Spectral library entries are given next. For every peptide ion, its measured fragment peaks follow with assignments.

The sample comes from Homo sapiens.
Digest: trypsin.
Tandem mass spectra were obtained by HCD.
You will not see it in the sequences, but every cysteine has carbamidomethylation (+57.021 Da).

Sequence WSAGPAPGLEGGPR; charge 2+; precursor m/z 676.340
<pre>
1) 120.08 : 1
2) 127.09 : 2 = internal GP-CO
3) 129.10 : 8
4) 130.07 : 13
5) 130.09 : 1
6) 132.08 : 5
7) 141.10 : 2 = internal PA-CO
8) 147.11 : 2
9) 155.08 : 8 = internal GP
10) 156.08 : 4
11) 159.09 : 31 = imm W
12) 169.10 : 4 = internal PA
13) 170.06 : 3
14) 175.12 : 6 = y1
15) 215.14 : 1
16) 226.12 : 12 = internal AGP
17) 228.11 : 3
18) 229.10 : 1
19) 239.08 : 3
20) 240.14 : 3
21) 246.12 : 4 = a2
22) 256.11 : 12 = b2-H2O
23) 257.09 : 7
24) 262.15 : 5
25) 269.16 : 4
26) 274.12 : 7 = b2
27) 288.20 : 5
28) 297.16 : 4 = internal AGPA
29) 307.14 : 2
30) 327.15 : 12 = b3-H2O
31) 329.19 : 1 = y3
32) 367.14 : 3
33) 374.18 : 3 = a4
34) 384.19 : 2
35) 385.15 : 1
36) 386.21 : 11 = y4
37) 391.71 : 26 = y8(2+)
38) 397.21 : 3 = internal PGLE
39) 402.18 : 3 = b4
40) 475.76 : 8 = y10(2+)
41) 476.26 : 3
42) 504.27 : 6 = y11(2+)
43) 515.26 : 6 = y5
44) 525.25 : 2
45) 542.27 : 3 = a6
46) 544.78 : 3
47) 570.27 : 3 = b6
48) 628.34 : 2 = y6
49) 631.34 : 6
50) 658.82 : 4
51) 667.34 : 2
52) 685.36 : 7 = y7
53) 704.39 : 2
54) 722.39 : 1
55) 765.39 : 3 = y8-NH3
56) 782.42 : 100 = y8
57) 818.43 : 3
58) 853.45 : 9 = y9
59) 947.48 : 4
60) 950.51 : 47 = y10
61) 1007.53 : 36 = y11
62) 1078.57 : 28 = y12
63) 1094.55 : 6
64) 1165.60 : 15 = y13
</pre>
Confidence in the match: near certain, 99%

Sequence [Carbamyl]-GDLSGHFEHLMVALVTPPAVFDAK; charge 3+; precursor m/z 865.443
<pre>
1) 110.07 : 15 = imm H
2) 120.08 : 7 = imm F
3) 129.10 : 8 = y1-H2O
4) 147.11 : 5 = y1
5) 157.10 : 4
6) 169.10 : 4 = internal PA
7) 171.11 : 5 = internal VA
8) 199.11 : 5 = internal TP
9) 201.12 : 5 = y2-NH3
10) 218.15 : 10 = y2
11) 227.10 : 5
12) 266.15 : 6 = internal PPA
13) 281.12 : 4
14) 284.20 : 4 = internal VAL
15) 301.15 : 5 = a3
16) 329.15 : 6 = b3
17) 343.16 : 6
18) 365.22 : 8 = internal PPAV
19) 422.73 : 12 = y8(2+)
20) 466.27 : 4
21) 480.24 : 11 = y4
22) 498.22 : 8
23) 512.22 : 63 = b9(2+)
24) 512.28 : 4
25) 547.26 : 4
26) 554.76 : 11
27) 568.76 : 88 = b10(2+)
28) 579.31 : 6 = y5
29) 610.25 : 4 = b6
30) 620.28 : 10
31) 627.31 : 19 = internal PPAVFD
32) 634.28 : 70 = b11(2+)
33) 650.35 : 4 = y6
34) 669.82 : 15
35) 675.30 : 4
36) 683.81 : 82 = b12(2+)
37) 697.83 : 6
38) 698.34 : 6
39) 710.82 : 4
40) 716.36 : 5
41) 719.33 : 100 = b13(2+)
42) 728.36 : 5
43) 747.40 : 20 = y7
44) 775.87 : 12 = b14(2+)
45) 780.91 : 6
46) 781.40 : 7
47) 826.45 : 7 = y8-H2O
48) 844.46 : 97 = y8
49) 886.37 : 12 = b8
50) 901.48 : 4
51) 927.49 : 4 = y9-H2O
52) 945.50 : 54 = y9
53) 1007.53 : 4
54) 1008.52 : 4
55) 1023.43 : 17 = b9
56) 1044.57 : 23 = y10
57) 1128.64 : 8
58) 1129.64 : 9
59) 1136.51 : 8 = b10
60) 1157.66 : 11 = y11
61) 1221.63 : 4
62) 1228.69 : 10 = y12
63) 1267.55 : 5 = b11
64) 1437.66 : 4 = b13
</pre>
Confidence in the match: near certain, 98%

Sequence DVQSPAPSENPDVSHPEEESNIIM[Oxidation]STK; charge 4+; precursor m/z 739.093
<pre>
1) 169.10 : 9 = internal PA
2) 185.09 : 8 = internal SP
3) 187.11 : 62 = a2
4) 215.10 : 34 = b2
5) 216.10 : 12 = internal QS
6) 233.17 : 18
7) 248.16 : 18 = y2
8) 256.13 : 7 = internal SPA
9) 261.16 : 11
10) 296.12 : 10
11) 343.16 : 35 = b3
12) 376.22 : 17
13) 390.20 : 8
14) 428.18 : 15 = internal PSEN
15) 430.19 : 31 = b4
16) 482.23 : 14 = y4
17) 489.30 : 16
18) 536.25 : 7 = internal PDVSH
19) 543.80 : 9
20) 588.38 : 9
21) 595.31 : 36 = y5
22) 598.29 : 21 = b6
23) 608.32 : 11
24) 637.97 : 7
25) 643.64 : 41 = y17(3+)
26) 677.06 : 11
27) 681.31 : 7
28) 697.33 : 11 = y12(2+)
29) 708.40 : 8 = y6
30) 729.40 : 7
31) 729.90 : 14
32) 730.58 : 7
33) 780.36 : 12
34) 786.03 : 57 = y21(3+)
35) 809.38 : 9 = y14(2+)
36) 822.43 : 7
37) 830.49 : 12
38) 836.38 : 7
39) 842.06 : 41 = y23(3+)
40) 843.38 : 10
41) 858.92 : 7 = y15(2+)
42) 859.41 : 12
43) 865.39 : 20
44) 871.07 : 38 = y24(3+)
45) 902.08 : 9
46) 907.75 : 7
47) 908.09 : 17
48) 908.41 : 16
49) 911.42 : 8 = b9
50) 916.43 : 15 = y16(2+)
51) 932.96 : 9 = y17-CH4SO(2+)
52) 956.94 : 8
53) 958.54 : 13
54) 964.95 : 100 = y17(2+)
55) 987.49 : 6
56) 1021.97 : 25 = y18(2+)
57) 1025.47 : 7 = b10
58) 1086.58 : 7
59) 1087.00 : 8
60) 1123.48 : 7 = b21(2+)
61) 1130.01 : 7 = y20(2+)
62) 1178.55 : 23 = y21(2+)
63) 1215.63 : 13
64) 1393.66 : 8 = y12
</pre>
Confidence in the match: near certain, 99%

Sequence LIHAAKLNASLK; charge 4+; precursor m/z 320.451
<pre>
1) 110.07 : 62 = imm H
2) 115.09 : 4 = internal AA-CO
3) 129.10 : 100 = y1-H2O
4) 130.08 : 3
5) 130.09 : 54 = y1-NH3
6) 138.07 : 2
7) 143.08 : 2 = internal AA
8) 147.11 : 43 = y1
9) 149.02 : 3
10) 158.09 : 2 = internal NA-CO
11) 166.06 : 50
12) 173.13 : 8
13) 178.13 : 11
14) 181.11 : 4 = internal HA-CO
15) 186.09 : 5 = internal NA
16) 190.13 : 2
17) 197.17 : 3
18) 199.18 : 11 = a2
19) 200.14 : 4 = internal AK
20) 201.12 : 2 = y4-NH3(2+)
21) 207.16 : 3
22) 209.10 : 24 = internal HA
23) 223.15 : 22 = internal IH-CO
24) 228.13 : 5 = internal LN
25) 230.01 : 8
26) 234.12 : 45
27) 242.19 : 3 = y2-H2O
28) 251.15 : 88 = internal IH
29) 260.20 : 16 = y2
30) 262.13 : 4
31) 275.01 : 4
32) 280.14 : 2 = internal HAA
33) 322.19 : 18 = internal IHA
34) 332.65 : 2
35) 346.22 : 4 = b3-H2O
36) 347.23 : 28 = y3
37) 351.55 : 3 = y10(3+)
38) 364.24 : 16 = b3
39) 366.25 : 8
40) 368.19 : 4
41) 384.26 : 4 = internal AAKL
42) 388.21 : 2
43) 393.22 : 8 = internal IHAA
44) 400.26 : 3 = y4-H2O
45) 415.60 : 2
46) 418.27 : 23 = y4
47) 422.76 : 3 = y8(2+)
48) 436.25 : 3
49) 458.29 : 20 = y9(2+)
50) 459.28 : 3
51) 481.28 : 3
52) 498.30 : 2
53) 499.29 : 3
54) 503.31 : 5
55) 506.31 : 4 = b5
56) 515.28 : 3 = y5-NH3
57) 521.32 : 4
58) 526.81 : 3 = y10(2+)
59) 532.31 : 31 = y5
60) 645.39 : 37 = y6
61) 656.37 : 4
62) 773.49 : 8 = y7
63) 787.47 : 4
64) 844.52 : 9 = y8
</pre>
Confidence in the match: near certain, 99%

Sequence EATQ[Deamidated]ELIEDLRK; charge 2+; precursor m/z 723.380
<pre>
1) 110.07 : 10
2) 118.80 : 4
3) 120.08 : 12
4) 122.27 : 5
5) 129.10 : 7 = y1-H2O
6) 130.09 : 7 = y1-NH3
7) 136.07 : 5
8) 136.08 : 65
9) 147.11 : 10 = y1
10) 153.16 : 5
11) 155.08 : 9
12) 159.09 : 7
13) 173.09 : 10 = a2
14) 175.12 : 13
15) 183.08 : 15 = b2-H2O
16) 185.09 : 7
17) 193.10 : 10
18) 201.09 : 12 = b2
19) 213.09 : 35 = internal TQ[Deamidated]-H2O
20) 230.11 : 10
21) 231.10 : 9 = internal TQ[Deamidated]
22) 241.08 : 7 = internal Q[Deamidated]E-H2O
23) 243.13 : 7 = internal EL
24) 253.12 : 10
25) 258.45 : 7
26) 259.09 : 7 = internal Q[Deamidated]E
27) 260.20 : 8
28) 266.11 : 8
29) 284.01 : 9
30) 284.12 : 14 = b3-H2O
31) 288.20 : 14
32) 305.99 : 60
33) 319.01 : 13
34) 326.14 : 10
35) 337.02 : 100
36) 356.08 : 7
37) 360.14 : 16 = internal TQ[Deamidated]E
38) 376.15 : 17
39) 395.16 : 18
40) 413.17 : 14 = b4-H2O
41) 416.30 : 77 = y3
42) 465.20 : 13
43) 497.00 : 8
44) 509.99 : 29
45) 518.98 : 14
46) 531.32 : 16 = y4
47) 542.21 : 16 = b5-H2O
48) 623.34 : 12 = y10(2+)
49) 623.83 : 14
50) 645.36 : 14
51) 655.29 : 10 = b6-H2O
52) 660.37 : 71 = y5
53) 667.21 : 9
54) 714.37 : 64 = parent-H2O(2+)
55) 758.44 : 11
56) 773.45 : 96 = y6
57) 886.54 : 70 = y7
58) 1015.57 : 52 = y8
59) 1144.62 : 23 = y9
60) 1246.67 : 11
</pre>
Confidence in the match: near certain, 99%